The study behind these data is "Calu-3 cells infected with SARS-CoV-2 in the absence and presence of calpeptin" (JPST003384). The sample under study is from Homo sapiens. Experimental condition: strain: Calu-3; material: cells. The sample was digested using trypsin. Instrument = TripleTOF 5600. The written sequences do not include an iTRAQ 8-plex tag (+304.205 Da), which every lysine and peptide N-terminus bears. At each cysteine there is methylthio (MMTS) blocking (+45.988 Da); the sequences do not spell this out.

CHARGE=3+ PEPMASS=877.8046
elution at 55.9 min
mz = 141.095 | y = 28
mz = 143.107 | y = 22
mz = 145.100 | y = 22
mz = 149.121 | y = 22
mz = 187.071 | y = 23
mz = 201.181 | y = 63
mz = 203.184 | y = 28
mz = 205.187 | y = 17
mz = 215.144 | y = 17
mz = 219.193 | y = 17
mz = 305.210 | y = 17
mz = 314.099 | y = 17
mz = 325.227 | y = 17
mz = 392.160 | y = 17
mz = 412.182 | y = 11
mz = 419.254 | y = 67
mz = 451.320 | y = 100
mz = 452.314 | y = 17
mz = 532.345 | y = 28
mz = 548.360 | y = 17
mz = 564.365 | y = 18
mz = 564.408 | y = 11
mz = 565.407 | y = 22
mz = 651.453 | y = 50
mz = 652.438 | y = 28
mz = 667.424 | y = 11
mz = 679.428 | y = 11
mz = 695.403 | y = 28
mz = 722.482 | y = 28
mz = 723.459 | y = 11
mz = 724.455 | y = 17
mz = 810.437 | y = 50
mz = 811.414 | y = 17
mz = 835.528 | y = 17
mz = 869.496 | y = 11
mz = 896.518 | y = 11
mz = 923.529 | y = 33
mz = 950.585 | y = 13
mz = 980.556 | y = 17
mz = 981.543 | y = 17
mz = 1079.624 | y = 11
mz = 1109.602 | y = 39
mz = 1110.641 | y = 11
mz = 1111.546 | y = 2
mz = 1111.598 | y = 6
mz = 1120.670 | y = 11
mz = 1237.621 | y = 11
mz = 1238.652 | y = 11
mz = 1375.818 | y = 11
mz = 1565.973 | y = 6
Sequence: NLYDIGEQLDSEDLASLK
Confidence: 99%
Modified residues: only the fixed ones
Chemical formula: C101[13C]14H187N27[15N]2O40
Precursor mass error: +0.7 ppm
Intensity explained: 34%
Bond coverage: 11 of 17
Protein's organism: Homo sapiens
Precursor neutral mass: 2630.392 Da
Order not shown by the fragments: G6-Q8, L9-S11, D13-L14, A15-S16
Peak assignments: 419.254 (b1), 451.320 (y1), 532.345 (b2), 564.408 (y2), 695.403 (b3), 722.482 (y4), 810.437 (b4), 923.529 (b5), 950.585 (y6), 1079.624 (y7), 1237.621 (b8)